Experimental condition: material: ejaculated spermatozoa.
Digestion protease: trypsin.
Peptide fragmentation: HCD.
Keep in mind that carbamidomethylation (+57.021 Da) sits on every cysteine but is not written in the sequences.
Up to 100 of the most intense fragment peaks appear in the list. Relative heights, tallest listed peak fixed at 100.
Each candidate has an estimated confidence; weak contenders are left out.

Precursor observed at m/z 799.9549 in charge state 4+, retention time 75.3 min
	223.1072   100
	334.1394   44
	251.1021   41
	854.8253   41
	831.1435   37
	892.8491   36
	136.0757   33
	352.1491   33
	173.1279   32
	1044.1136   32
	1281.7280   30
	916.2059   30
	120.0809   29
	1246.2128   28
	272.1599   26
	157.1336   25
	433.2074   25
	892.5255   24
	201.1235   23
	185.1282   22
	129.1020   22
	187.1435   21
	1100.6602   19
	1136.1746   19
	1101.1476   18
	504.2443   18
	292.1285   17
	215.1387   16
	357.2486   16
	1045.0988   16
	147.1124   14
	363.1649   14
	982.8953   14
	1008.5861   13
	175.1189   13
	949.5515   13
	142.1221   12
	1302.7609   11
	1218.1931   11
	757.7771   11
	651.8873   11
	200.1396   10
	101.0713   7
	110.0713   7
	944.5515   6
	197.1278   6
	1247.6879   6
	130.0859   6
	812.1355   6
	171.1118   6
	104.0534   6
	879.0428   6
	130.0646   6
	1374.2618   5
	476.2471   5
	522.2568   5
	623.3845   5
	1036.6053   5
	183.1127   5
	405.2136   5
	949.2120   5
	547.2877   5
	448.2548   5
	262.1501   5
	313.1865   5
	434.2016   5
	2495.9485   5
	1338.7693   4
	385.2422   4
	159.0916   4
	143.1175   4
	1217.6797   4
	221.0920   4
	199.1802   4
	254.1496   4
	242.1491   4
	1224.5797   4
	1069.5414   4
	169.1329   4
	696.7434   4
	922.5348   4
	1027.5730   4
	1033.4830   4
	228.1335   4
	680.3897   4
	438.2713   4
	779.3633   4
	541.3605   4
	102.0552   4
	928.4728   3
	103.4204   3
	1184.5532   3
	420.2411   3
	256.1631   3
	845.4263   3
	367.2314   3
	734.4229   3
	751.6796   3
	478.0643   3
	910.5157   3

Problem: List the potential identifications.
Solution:
* SYTVAIAGYALAQMGRLKGPLLNKFLTTAK	99%

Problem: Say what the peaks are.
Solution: y1 = 147.1124, y4 = 420.2411, y6 = 680.3897, y8 = 922.5348, y11++ = 623.3845, y12 = 1302.7609, y12++ = 651.8873, y16++ = 879.0428, y17++ = 944.5515, y18++ = 1008.5861, y19++ = 1044.1136, y20++ = 1100.6602, y21++ = 1136.1746, y21+++ = 757.7771, y22++ = 1217.6797, y22+++ = 812.1355, y23++ = 1246.2128, y23+++ = 831.1435, y24++ = 1281.7280, y24+++ = 854.8253, y25+++ = 892.5255, y26+++ = 916.2059, y27+++ = 949.2120, y28+++ = 982.8953, b2 = 251.1021, b3 = 352.1491, b5 = 522.2568, y1-H2O = 129.1020, y1-NH3 = 130.0859, y2-H2O = 200.1396, y2-NH3 = 201.1235, b3-H2O = 334.1394, b4-H2O = 433.2074, b5-H2O = 504.2443, a2 = 223.1072, int(VA-CO) = 143.1175, int(AI-CO) = 157.1336, int(VA) = 171.1118, int(AI) = 185.1282, int(LT-CO) = 187.1435, int(LT-H2O) = 197.1278, int(LT) = 215.1387, int(GY) = 221.0920, int(LN) = 228.1335, int(IAG) = 242.1491, int(TVA-H2O) = 254.1496, int(AIA) = 256.1631, int(TVA) = 272.1599, int(AGY) = 292.1285, int(LAQ) = 313.1865, int(AGYA) = 363.1649, int(TVAI) = 385.2422, int(IAGY) = 405.2136, int(PLLN) = 438.2713, immonium Q = 101.0713, immonium M = 104.0534, immonium F = 120.0809, immonium Y = 136.0757, y27+++ iso1 = 949.5515

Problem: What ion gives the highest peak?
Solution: The peak at m/z 223.1072 is a2: the first 2 residues (SY), charge 1+, minus CO.

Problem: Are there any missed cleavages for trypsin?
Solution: The sequence shows 3: after R16, K18 and K24.

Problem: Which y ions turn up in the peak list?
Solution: y1, y4, y6, y8, y11, y12, y16, y17, y18, y19, y20, y21, y22, y23, y24, y25, y26, y27 and y28.

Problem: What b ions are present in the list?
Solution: b2, b3 and b5.